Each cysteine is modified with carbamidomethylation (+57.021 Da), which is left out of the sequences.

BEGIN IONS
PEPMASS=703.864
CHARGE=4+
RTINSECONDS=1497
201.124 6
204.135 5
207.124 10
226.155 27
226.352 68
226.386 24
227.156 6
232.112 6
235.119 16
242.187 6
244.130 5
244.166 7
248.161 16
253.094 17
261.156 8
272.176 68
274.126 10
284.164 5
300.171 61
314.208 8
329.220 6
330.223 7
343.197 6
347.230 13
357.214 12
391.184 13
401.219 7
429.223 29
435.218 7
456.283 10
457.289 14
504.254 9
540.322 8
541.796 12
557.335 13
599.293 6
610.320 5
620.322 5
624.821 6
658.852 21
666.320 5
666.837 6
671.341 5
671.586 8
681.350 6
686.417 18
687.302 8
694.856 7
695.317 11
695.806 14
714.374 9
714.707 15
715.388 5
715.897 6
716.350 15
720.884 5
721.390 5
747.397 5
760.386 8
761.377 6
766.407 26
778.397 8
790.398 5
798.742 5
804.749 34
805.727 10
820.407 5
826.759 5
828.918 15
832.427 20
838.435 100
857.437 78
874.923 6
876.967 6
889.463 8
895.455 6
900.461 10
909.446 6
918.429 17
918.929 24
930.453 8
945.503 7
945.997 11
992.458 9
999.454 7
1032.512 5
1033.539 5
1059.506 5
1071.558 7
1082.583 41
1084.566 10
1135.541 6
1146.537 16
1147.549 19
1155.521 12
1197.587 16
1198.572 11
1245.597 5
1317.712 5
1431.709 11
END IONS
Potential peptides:
* LWTN[Deamidated]GVGGHHSHVLPHPKPPVESSGGK (confidence 0.65)
* LWTNGVGGHHSHVLPHPKPPVESSGGK with an M+1 precursor (confidence 0.10)
Interpreted peaks for the first candidate:
204.135 y2
207.124 int(PH-CO)
226.155 int(PK)
235.119 int(PH)
244.130 y3-NH3
261.156 y3
272.176 a2
274.126 y6-NH3^2
300.171 b2
401.219 b3
429.223 y9^2
435.218 y5
541.796 y11^2
610.320 y12^2
658.852 y13^2
714.374 y21^3
714.707 y21^3 13C
715.388 y14^2
747.397 y22^3
760.386 y8
766.407 y23^3
804.749 y24^3
838.435 y25^3
857.437 y9
876.967 y17^2
900.461 y26^3
945.503 y18^2
945.997 y18^2 13C
1033.539 y20-H2O^2
1082.583 y11

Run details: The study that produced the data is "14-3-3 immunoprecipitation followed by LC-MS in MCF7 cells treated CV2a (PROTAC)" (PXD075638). The sample under study is from Homo sapiens. The study tests whether a molecular glue-based PROTAC (CV2a), linking a 14-3-3/ERα stabilizer to a VHL ligand, stabilizes the 14-3-3/ERα complex in cells. MCF7 cells were treated with vehicle (DMSO) or 10 µM CV2a for 6 or 24 h, and endogenous 14-3-3 was immunoprecipitated and its interactors were profiled by label-free LC-MS/MS. Sample details: strain: MCF7; material: cells; extract: pan-14-3-3 immunoprecipitation. Enzyme used for proteolysis: trypsin. Acquired on Orbitrap Exploris 480 with HCD.